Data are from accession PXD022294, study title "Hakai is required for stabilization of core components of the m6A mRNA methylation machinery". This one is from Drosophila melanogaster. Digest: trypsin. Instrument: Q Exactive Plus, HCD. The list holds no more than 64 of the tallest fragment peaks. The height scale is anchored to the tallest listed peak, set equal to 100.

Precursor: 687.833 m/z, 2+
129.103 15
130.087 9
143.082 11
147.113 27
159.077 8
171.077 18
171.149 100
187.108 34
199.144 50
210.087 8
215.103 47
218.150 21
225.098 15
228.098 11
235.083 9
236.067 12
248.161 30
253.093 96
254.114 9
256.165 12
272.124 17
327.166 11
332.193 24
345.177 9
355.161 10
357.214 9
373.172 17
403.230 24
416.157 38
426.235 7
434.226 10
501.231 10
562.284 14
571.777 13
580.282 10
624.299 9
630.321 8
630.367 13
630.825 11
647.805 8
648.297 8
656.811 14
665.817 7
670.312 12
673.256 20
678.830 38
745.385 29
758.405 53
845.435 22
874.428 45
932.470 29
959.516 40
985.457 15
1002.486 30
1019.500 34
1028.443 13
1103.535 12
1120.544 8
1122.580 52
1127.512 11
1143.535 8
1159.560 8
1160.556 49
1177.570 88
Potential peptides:
1) DHYGGQEQLVTK | fairly confident
Elemental formula: C59H91N17O21; Monoisotopic mass: 1373.6575 Da; Intensity explained: 28%; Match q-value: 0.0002; Protein match: RE07815p (Ugt317A1, Q9W228); Species: Drosophila melanogaster; Residues whose order the peaks leave open: G4-L9
Ion assignments: 253.09 b2; 1122.58 y10; 959.52 y9; 416.16 b3; 678.83 prec-H2O 2+; 248.16 y2; 147.11 y1; 225.10 a2; 129.10 y1-H2O; 1028.44 b9; 1127.51 b10; 630.83 y11 2+ 13C; 235.08 b2-H2O; 130.09 y1-NH3; 630.32 y11 2+
Apparently also in the isolation window: VVGTSSSPVGASEAK/2 at m/z 688.36, with 199.14 b2; 218.15 y2; 256.17 b3; 357.21 b4; 434.23 y4; 562.28 y6; 758.41 y8; 845.44 y9; 932.47 y10; 1019.50 y11; 1120.54 y12; 1177.57 y13